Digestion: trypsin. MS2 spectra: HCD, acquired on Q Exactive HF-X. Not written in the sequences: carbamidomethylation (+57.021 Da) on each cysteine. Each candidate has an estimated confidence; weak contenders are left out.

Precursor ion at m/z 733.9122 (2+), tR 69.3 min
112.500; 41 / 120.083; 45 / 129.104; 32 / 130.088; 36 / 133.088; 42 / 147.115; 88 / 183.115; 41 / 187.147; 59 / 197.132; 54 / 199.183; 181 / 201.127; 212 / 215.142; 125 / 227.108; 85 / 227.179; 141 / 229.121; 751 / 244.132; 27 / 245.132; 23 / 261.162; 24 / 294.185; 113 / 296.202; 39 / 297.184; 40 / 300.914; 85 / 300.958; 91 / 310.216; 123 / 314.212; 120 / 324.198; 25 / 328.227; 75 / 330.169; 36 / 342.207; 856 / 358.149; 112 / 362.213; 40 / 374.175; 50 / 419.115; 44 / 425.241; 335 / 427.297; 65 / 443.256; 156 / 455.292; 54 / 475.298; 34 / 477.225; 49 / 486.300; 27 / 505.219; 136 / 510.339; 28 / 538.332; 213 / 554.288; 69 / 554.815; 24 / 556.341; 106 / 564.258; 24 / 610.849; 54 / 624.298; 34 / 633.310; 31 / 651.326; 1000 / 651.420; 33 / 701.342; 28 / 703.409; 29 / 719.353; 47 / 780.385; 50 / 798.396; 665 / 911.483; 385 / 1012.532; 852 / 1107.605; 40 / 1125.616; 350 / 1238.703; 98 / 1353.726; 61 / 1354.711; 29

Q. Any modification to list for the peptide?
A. None to report.

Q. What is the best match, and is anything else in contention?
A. IDILTLFPEMFK
Conf.: high

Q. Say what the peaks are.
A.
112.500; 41 [?] / 120.083; 45 [imm F] / 129.104; 32 [y1-H2O] / 130.088; 36 [y1-NH3] / 133.088; 42 [?] / 147.115; 88 [y1] / 183.115; 41 [?] / 187.147; 59 [int. LT-CO] / 197.132; 54 [int. LT-H2O] / 199.183; 181 [int. IL-CO] / 201.127; 212 [a2] / 215.142; 125 [int. LT] / 227.108; 85 [int. PE] / 227.179; 141 [int. IL] / 229.121; 751 [b2] / 244.132; 27 [?] / 245.132; 23 [int. FP] / 261.162; 24 [int. LF] / 294.185; 113 [y2] / 296.202; 39 [?] / 297.184; 40 [?] / 300.914; 85 [?] / 300.958; 91 [?] / 310.216; 123 [int. ILT-H2O] / 314.212; 120 [a3] / 324.198; 25 [b3-H2O] / 328.227; 75 [int. ILT] / 330.169; 36 [?] / 342.207; 856 [b3] / 358.149; 112 [int. PEM] / 362.213; 40 [int. TLF] / 374.175; 50 [int. FPE] / 419.115; 44 [?] / 425.241; 335 [?] / 427.297; 65 [a4] / 443.256; 156 [int. DILT] / 455.292; 54 [b4] / 475.298; 34 [int. LTLF] / 477.225; 49 [?] / 486.300; 27 [?] / 505.219; 136 [int. FPEM] / 510.339; 28 [?] / 538.332; 213 [b5-H2O] / 554.288; 69 [?] / 554.815; 24 [?] / 556.341; 106 [b5] / 564.258; 24 [?] / 610.849; 54 [y10-H2O++] / 624.298; 34 [?] / 633.310; 31 [y5-H2O] / 651.326; 1000 [y5] / 651.420; 33 [b6-H2O] / 701.342; 28 [?] / 703.409; 29 [?] / 719.353; 47 [?] / 780.385; 50 [y6-H2O] / 798.396; 665 [y6] / 911.483; 385 [y7] / 1012.532; 852 [y8] / 1107.605; 40 [y9-H2O] / 1125.616; 350 [y9] / 1238.703; 98 [y10] / 1353.726; 61 [y11] / 1354.711; 29 [?]

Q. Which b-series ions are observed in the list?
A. b2, b3, b4 and b5.